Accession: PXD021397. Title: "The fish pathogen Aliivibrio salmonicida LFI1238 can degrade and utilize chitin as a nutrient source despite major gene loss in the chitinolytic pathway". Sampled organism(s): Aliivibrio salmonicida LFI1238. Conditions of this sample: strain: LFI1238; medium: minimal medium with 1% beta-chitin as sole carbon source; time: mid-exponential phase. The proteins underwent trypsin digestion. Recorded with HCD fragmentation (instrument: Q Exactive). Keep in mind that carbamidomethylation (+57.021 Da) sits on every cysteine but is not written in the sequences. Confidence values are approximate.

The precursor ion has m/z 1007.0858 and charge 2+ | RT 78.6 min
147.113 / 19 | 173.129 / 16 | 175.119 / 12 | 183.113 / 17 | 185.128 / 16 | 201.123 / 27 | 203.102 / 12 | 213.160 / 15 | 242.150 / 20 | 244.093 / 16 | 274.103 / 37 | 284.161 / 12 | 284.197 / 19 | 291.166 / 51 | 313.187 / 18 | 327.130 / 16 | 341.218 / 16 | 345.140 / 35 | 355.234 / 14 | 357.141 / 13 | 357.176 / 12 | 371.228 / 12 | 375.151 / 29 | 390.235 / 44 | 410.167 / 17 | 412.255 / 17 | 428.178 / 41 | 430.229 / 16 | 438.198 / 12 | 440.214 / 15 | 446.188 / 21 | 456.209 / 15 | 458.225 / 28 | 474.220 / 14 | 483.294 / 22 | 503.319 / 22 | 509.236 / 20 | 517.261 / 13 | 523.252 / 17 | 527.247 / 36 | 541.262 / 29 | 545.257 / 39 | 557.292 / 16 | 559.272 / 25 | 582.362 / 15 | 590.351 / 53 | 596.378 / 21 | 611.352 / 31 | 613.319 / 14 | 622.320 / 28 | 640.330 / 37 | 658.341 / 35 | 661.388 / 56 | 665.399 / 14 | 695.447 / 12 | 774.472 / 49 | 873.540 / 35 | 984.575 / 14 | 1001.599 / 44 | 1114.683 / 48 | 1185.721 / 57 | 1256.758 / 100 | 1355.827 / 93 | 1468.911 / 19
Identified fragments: 147.113 y(1) | 291.166 y(3) | 390.235 y(4) | 503.319 y(5) | 590.351 y(6) | 661.388 y(7) | 774.472 y(8) | 873.540 y(9) | 1001.599 y(10) | 1114.683 y(11) | 1185.721 y(12) | 1256.758 y(13) | 1355.827 y(14) | 1468.911 y(15) | 201.123 b(2) | 474.220 b(5) | 545.257 b(6) | 658.341 b(7) | 984.575 y(10)-NH3 | 183.113 b(2)-H2O | 284.161 b(3)-H2O | 456.209 b(5)-H2O | 527.247 b(6)-H2O | 640.330 b(7)-H2O | 173.129 a(2) | 517.261 a(6) | 185.128 internal AI | 203.102 internal TT | 213.160 internal IV | 242.150 internal LQ | 244.093 internal GDA | 274.103 internal TGD | 284.197 internal AIV | 313.187 internal ALQ | 341.218 internal LQV | 345.140 internal TGDA | 355.234 internal AIVA | 357.176 internal GDAI | 371.228 internal VIAS | 375.151 internal TTGD | 412.255 internal ALQV
Leading candidate: VTTGDAIVAALQVIASIVGSK - 99%
Modified residues: none | Mass error: +2.6 ppm | Matched intensity: 74% | Backbone bonds with an ion: 16 of 20 | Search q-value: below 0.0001 | Order taken from the database: V1-T2, T3-D5, G19-S20